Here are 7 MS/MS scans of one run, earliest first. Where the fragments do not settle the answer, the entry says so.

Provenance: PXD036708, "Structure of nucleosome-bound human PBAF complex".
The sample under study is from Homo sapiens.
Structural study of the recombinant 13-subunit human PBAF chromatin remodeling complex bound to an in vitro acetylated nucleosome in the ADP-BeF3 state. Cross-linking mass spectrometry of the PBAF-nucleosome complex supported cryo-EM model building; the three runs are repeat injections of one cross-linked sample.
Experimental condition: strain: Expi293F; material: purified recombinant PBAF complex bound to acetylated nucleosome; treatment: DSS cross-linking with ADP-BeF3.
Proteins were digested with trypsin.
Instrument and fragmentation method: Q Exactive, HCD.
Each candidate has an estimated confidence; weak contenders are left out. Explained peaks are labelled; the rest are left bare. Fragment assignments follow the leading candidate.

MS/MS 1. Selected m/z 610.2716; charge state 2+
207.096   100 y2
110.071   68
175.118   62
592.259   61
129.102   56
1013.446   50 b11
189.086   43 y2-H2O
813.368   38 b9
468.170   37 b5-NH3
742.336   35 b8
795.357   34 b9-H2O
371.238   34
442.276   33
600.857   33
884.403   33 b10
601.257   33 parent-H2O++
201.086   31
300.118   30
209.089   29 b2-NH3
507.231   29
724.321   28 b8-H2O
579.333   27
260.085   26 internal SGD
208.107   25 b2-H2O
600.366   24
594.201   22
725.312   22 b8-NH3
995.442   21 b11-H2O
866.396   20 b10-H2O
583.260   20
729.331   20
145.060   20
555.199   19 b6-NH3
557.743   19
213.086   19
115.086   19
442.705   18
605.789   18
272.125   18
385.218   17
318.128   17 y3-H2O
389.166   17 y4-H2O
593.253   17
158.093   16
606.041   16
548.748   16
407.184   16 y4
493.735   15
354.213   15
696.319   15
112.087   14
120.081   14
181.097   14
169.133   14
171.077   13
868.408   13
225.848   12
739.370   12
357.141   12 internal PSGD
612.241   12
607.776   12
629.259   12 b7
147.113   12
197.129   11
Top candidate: QPSGDSGLAAETS - 0.90
Cleavages seen: 5 of 12
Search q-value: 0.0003
Peptide ends: one end was not made by the enzyme

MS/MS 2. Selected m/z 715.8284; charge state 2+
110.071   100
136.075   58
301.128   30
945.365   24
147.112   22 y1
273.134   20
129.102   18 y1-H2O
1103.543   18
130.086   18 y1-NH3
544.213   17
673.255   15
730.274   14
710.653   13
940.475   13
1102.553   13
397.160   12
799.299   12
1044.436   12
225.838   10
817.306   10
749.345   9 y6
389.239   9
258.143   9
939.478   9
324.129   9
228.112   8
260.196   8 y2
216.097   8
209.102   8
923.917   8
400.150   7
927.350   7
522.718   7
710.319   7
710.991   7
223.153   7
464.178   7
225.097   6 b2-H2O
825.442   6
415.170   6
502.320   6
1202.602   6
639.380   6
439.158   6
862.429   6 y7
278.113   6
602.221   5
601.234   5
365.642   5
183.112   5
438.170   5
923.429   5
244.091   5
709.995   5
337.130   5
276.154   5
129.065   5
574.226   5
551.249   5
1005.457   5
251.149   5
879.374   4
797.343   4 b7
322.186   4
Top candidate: QNS[Dehydrated]EQIDMQDIK - 0.25; alternatively QNSE[Dehydrated]QIDMQDIK - 0.15; alternatively other - 0.60
Localization is not certain.

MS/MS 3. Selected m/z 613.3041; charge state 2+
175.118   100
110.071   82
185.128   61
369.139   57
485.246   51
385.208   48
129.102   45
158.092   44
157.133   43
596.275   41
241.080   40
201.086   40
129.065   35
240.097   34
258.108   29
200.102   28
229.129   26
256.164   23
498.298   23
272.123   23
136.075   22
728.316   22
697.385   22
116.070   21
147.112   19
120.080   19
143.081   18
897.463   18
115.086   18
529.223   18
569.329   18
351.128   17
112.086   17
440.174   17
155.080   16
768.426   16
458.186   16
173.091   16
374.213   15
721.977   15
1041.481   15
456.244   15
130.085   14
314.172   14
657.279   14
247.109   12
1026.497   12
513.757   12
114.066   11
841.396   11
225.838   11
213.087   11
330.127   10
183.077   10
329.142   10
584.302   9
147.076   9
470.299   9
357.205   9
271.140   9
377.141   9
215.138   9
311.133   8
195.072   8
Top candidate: no confident match

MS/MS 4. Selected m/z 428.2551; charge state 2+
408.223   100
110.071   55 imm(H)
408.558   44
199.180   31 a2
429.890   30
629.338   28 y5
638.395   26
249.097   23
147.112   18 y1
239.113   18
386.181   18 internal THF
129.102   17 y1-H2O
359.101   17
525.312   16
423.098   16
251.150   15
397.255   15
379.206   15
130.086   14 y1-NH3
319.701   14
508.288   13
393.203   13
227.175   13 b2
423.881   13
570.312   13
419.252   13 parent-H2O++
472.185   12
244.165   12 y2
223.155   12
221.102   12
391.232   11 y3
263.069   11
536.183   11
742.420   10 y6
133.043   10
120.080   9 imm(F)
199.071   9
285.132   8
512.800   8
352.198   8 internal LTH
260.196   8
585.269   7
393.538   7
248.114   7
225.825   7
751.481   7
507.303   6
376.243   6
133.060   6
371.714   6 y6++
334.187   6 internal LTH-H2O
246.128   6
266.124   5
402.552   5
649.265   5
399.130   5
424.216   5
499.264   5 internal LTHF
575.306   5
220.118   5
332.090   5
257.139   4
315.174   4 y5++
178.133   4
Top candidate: ILTHFPK - 0.95
Cleavages seen: 5 of 6
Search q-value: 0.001
Peptide ends: one end was not made by the enzyme

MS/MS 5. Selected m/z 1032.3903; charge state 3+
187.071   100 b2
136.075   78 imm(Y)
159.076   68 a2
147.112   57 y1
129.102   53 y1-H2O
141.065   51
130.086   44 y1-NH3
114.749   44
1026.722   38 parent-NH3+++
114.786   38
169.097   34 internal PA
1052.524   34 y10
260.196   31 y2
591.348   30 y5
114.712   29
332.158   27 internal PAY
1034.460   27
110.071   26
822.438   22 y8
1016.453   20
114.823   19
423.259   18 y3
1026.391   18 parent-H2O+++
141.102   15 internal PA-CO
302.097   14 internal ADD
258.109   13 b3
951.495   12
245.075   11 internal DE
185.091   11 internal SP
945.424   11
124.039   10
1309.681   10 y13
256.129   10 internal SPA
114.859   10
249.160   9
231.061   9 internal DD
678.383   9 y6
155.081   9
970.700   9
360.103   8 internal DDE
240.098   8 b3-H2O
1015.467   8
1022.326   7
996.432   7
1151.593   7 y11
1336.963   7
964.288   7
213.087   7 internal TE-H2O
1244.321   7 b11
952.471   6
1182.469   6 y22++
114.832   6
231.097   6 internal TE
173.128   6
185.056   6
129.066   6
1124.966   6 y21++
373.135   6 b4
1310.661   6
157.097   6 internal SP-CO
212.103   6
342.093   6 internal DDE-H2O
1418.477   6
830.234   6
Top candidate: GEADDEDDDEDGQDNQGTVTEGSSPAYLK and a calcium ion in place of two protons (+37.947 Da), position not fixed by the fragments - 0.90

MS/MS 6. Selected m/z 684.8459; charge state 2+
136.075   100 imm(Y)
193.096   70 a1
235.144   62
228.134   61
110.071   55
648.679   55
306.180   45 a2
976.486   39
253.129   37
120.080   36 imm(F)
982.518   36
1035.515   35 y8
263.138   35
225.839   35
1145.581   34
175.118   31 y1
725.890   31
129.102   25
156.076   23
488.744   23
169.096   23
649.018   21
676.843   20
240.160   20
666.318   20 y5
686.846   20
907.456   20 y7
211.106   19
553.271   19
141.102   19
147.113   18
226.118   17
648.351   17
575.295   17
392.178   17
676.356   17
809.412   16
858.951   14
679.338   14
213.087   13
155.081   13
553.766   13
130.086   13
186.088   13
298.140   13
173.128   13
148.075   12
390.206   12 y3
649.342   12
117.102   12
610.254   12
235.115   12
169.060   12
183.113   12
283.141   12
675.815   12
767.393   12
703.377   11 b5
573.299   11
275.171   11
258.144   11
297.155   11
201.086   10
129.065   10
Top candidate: [Carbamidomethyl]-YLQQIFESQR - 0.55; alternatively other - 0.45

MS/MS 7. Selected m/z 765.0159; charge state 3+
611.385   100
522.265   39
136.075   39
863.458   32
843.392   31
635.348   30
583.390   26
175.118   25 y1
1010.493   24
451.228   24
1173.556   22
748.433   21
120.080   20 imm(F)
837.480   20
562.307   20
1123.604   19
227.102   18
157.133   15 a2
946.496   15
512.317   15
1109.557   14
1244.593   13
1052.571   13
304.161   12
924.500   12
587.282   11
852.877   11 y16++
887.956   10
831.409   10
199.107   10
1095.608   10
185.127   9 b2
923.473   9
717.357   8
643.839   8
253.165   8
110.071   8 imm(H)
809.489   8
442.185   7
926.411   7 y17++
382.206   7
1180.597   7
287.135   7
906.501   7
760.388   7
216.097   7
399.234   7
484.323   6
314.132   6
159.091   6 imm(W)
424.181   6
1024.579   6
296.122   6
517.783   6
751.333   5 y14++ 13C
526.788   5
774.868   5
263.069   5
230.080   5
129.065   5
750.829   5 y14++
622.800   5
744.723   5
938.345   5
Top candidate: AIEQFGFGNWEDMAAHVGASR - 0.65; alternatively other - 0.35